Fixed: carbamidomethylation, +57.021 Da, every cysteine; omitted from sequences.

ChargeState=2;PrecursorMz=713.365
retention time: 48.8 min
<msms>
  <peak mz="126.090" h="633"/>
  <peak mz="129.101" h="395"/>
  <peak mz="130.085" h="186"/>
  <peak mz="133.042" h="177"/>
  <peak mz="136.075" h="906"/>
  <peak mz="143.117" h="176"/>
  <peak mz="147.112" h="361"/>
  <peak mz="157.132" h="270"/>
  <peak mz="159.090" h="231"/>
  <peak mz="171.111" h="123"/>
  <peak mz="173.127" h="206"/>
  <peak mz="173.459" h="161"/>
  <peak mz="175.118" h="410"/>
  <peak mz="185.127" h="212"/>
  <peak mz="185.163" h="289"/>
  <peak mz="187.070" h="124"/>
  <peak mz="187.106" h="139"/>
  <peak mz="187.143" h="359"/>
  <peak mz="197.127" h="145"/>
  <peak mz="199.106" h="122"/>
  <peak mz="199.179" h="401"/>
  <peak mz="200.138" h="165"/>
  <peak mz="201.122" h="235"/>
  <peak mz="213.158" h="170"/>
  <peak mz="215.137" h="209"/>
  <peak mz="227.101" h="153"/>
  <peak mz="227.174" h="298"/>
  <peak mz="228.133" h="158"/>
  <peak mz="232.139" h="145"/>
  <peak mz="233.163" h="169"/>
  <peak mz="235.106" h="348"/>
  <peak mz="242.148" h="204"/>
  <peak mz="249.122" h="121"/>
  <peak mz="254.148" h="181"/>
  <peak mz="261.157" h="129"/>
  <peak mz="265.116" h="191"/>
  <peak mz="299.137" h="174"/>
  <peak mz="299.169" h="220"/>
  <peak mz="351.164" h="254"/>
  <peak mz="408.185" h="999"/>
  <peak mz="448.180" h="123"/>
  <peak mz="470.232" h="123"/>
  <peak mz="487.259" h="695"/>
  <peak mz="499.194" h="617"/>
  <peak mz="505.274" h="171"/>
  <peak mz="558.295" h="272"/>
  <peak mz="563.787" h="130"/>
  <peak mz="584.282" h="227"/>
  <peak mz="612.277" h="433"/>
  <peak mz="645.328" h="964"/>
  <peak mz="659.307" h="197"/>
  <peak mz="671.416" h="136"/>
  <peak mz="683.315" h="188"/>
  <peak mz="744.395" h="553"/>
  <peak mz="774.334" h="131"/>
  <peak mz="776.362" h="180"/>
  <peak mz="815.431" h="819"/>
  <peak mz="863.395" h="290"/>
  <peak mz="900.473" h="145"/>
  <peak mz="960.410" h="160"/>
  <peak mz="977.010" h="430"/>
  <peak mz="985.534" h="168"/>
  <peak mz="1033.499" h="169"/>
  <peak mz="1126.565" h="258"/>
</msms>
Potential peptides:
1) ADLPEDEALSLPR (70%)
2) EGGKGPRGETGPAGR (10%)
More than one sequence is compatible with the scan.
Measured neutral mass: 1424.715 Da
Annotated peaks, assuming the first: 175.12 y1, 187.07 b2, 563.79 y10^2, 900.47 y8, 1126.57 y10

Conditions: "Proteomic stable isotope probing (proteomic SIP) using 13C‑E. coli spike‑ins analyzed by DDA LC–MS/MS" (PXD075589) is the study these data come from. Conditions of this sample: organism: mouse gut microbiome with Escherichia coli spike-in; material: feces peptides spiked with E. coli peptides; treatment: 13C-labeled E. coli peptide spike-in; dose: 50 atom% 13C. Proteins were cut into peptides with trypsin. Tandem mass spectra were obtained on Orbitrap Fusion by means of HCD fragmentation.